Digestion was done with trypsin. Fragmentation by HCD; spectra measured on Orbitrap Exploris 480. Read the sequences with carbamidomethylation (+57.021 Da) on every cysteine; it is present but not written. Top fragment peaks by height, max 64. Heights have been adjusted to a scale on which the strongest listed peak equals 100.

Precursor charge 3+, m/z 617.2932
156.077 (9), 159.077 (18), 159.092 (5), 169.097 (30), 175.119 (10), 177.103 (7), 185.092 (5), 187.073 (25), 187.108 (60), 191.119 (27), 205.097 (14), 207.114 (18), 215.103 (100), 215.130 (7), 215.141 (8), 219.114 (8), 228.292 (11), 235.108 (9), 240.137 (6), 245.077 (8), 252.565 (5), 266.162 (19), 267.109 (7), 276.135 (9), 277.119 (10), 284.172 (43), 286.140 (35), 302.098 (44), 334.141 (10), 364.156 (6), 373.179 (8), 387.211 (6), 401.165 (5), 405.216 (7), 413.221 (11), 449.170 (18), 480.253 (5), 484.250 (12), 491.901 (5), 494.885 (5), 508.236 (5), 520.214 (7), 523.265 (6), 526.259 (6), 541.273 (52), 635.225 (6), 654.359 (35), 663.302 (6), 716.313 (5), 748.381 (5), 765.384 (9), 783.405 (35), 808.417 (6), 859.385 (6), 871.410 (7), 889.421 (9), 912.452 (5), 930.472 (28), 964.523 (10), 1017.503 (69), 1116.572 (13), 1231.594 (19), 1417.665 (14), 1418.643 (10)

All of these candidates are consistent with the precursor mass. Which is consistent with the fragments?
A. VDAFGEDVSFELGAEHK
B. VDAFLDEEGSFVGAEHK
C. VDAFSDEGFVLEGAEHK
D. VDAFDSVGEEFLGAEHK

Best fit: A

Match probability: 0.99
Interpreted peaks:
| m/z | ion |
|---|---|
| 215.103 | b2 |
| 1017.503 | y9 |
| 187.108 | a2 |
| 541.273 | y5 |
| 302.098 | internal-GED |
| 284.172 | y2 |
| 654.359 | y6 |
| 783.405 | y7 |
| 286.140 | b3 |
| 930.472 | y8 |
| 191.119 | internal-AF-CO |
| 187.073 | internal-DA |
| 1231.594 | y11 |
| 266.162 | y2-H2O |
| 207.114 | y3++ |
| 449.170 | internal-FGED |
| 159.077 | internal-DA-CO |
| 205.097 | internal-FG |
| 1417.665 | y13 |
| 1116.572 | y10 |
| 484.250 | y4 |
| 334.141 | internal-DAF |
| 277.119 | internal-FE |
| 235.108 | internal-SF |
| 765.384 | y7-H2O |
| 276.135 | internal-AFG |
| 219.114 | internal-AF |
| 245.077 | internal-ED |
| 267.109 | internal-EH |
| 177.103 | internal-FG-CO |
| 523.265 | y5-H2O |
| 912.452 | y8-H2O |
| 401.165 | internal-GEDV |